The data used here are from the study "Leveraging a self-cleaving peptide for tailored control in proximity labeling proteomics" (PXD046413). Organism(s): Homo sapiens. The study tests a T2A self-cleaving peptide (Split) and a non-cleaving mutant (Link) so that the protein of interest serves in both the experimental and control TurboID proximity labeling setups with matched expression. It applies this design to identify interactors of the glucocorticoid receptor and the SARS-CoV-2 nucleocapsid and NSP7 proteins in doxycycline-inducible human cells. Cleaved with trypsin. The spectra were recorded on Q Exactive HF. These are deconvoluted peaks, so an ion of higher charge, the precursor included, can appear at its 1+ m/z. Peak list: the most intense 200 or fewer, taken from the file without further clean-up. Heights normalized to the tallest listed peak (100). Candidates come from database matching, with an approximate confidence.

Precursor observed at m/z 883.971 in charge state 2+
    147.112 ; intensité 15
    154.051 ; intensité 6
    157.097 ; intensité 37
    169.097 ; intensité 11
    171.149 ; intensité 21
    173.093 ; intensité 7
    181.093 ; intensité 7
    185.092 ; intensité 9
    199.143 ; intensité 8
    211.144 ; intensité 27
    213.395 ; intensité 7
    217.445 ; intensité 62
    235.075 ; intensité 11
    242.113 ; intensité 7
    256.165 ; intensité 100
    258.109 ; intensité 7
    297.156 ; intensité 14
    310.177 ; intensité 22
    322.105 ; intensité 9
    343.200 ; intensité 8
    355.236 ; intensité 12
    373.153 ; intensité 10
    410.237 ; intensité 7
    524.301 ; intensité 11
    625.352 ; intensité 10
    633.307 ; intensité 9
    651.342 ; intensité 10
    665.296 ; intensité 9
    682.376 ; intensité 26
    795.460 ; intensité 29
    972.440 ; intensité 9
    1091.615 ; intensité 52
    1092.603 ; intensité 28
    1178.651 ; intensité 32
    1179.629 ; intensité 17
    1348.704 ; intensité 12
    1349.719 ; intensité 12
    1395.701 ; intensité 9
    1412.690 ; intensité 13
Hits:
- GVVVSM[Oxidation]SPAQLGTTIYK [0.99]
Matched intensity: 68%
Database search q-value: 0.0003
Neutral mass: 1765.927 Da
Cleavage: one end was not made by the enzyme
Ion assignments: 147.112 -> y1 | 310.177 -> y2 | 524.301 -> y4 | 625.352 -> y5 | 682.376 -> y6 | 795.460 -> y7 | 1091.615 -> y10 | 1178.651 -> y11 | 1412.690 -> y13 | 157.097 -> b2 | 256.165 -> b3 | 355.236 -> b4 | 1348.704 -> y13-CH4SO | 1395.701 -> y13-NH3 | 1179.629 -> b13-CH4SO | 169.097 -> int(PA) | 171.149 -> int(VV-CO) | 185.092 -> int(SP) | 199.143 -> int(VV) | 235.075 -> int(SM[Oxidation]) | 297.156 -> int(PAQ) | 322.105 -> int(SM[Oxidation]S) | 410.237 -> int(PAQL)